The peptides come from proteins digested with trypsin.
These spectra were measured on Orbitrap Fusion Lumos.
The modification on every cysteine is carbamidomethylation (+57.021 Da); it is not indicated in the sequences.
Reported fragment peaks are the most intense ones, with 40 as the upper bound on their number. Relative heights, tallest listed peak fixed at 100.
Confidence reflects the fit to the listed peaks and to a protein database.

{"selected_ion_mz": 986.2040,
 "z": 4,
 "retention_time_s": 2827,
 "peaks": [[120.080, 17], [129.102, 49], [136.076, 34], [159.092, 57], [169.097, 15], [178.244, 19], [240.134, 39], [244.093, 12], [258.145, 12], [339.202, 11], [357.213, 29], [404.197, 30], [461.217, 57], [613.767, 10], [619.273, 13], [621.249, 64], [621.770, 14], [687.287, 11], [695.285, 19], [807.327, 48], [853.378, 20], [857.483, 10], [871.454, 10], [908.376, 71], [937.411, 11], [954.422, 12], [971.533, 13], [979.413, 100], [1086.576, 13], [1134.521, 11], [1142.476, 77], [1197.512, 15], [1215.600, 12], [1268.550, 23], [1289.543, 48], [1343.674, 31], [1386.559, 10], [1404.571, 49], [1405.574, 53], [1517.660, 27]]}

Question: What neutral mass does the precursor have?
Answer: Mass (neutral) 3940.787 Da, computed as (m/z − 1.00728) × 4.

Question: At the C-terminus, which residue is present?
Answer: Lysine, K.

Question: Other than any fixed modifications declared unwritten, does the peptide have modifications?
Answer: Yes, the following: oxidation on M4.

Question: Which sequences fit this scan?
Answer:
- EKVM[Oxidation]DYATAGDAWNFKGDKPAIIDFYATWCGPCK	99%

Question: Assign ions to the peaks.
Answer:
- 120.08: immonium F
- 129.10: y1-H2O
- 136.08: immonium Y
- 159.09: immonium W
- 169.10: int(PA)
- 240.13: b2-H2O
- 244.09: int(AGD)
- 258.15: b2
- 339.20: b3-H2O
- 357.21: b3
- 404.20: y3
- 461.22: y4
- 619.27: b5
- 621.25: y5
- 807.33: y6
- 853.38: b7
- 908.38: y7
- 954.42: b8
- 979.41: y8
- 1142.48: y9
- 1197.51: b11
- 1268.55: b12
- 1289.54: y10
- 1386.56: y11-H2O
- 1404.57: y11
- 1405.57: y11 M+1
- 1517.66: y12

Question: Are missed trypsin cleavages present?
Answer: No cut occurred after K2 and K16, so the count is 2.

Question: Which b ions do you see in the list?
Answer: b2, b3, b5, b7, b8, b11 and b12.

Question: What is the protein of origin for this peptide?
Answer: Thioredoxin (trxA, A0A2G8I7N2), residues 55 to 88.

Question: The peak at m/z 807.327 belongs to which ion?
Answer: Peak at m/z 807.327, assigned y6: the last 6 residues (WCGPCK), charge 1+.